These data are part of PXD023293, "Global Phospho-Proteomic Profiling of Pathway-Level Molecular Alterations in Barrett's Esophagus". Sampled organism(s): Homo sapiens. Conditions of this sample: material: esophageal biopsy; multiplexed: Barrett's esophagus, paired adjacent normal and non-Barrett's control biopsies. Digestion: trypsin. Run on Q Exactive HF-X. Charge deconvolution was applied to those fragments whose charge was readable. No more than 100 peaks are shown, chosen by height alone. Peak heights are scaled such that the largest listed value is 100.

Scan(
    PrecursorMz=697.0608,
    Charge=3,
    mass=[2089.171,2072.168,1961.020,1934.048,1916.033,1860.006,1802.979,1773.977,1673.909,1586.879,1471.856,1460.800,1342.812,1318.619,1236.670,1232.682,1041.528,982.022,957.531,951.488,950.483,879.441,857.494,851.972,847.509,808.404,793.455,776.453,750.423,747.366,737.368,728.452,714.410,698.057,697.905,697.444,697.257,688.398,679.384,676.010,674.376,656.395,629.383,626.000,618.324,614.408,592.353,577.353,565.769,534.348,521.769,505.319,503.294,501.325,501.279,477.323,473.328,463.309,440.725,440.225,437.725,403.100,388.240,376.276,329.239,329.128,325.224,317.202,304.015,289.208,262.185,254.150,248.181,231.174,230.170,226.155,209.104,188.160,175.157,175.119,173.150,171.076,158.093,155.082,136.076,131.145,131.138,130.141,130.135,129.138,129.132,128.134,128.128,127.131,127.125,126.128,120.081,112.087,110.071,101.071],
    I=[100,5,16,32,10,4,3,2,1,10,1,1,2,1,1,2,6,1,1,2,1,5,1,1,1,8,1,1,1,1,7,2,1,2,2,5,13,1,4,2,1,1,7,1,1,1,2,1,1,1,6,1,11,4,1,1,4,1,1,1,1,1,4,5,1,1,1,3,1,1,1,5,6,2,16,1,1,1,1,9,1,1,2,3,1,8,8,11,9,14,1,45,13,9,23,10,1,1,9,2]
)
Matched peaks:
101.071  immonium Q
112.087  immonium R-17
126.128  tag reporter
127.125  tag reporter
127.131  tag reporter
128.128  tag reporter
128.134  tag reporter
129.132  tag reporter
129.138  tag reporter
130.135  tag reporter
130.141  tag reporter
131.138  tag reporter
131.145  tag reporter
158.093  y1-17
175.119  y1
230.170  intact tag
231.174  intact tag 13C
289.208  a1
317.202  b1
388.240  b2
473.328  a3
501.325  b3
503.294  y4
618.324  y5
629.383  b4
728.452  b5
747.366  y6
857.494  b6
1232.682  y8
1342.812  b8
1460.800  y10
1471.856  b9
1586.879  b10
1673.909  b11
2089.171  p
Potential peptides:
1. [+229.1629]-SALQVEQK[+229.1629]EDSQIR, 0.99
Modifications: a TMT 6/10/11-plex tag on the N-terminus and a TMT 6/10/11-plex tag on K8
Elemental formula: C83[13C]8H155N23[15N]2O30
Calculated mass: 2088.1581 Da
Matched intensity: 62%
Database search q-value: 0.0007
Protein: Arf-GAP with SH3 domain, ANK repeat and PH domain-containing protein 2 (ASAP2, O43150)
Residues: 275-288
Observed mass: 2088.161 Da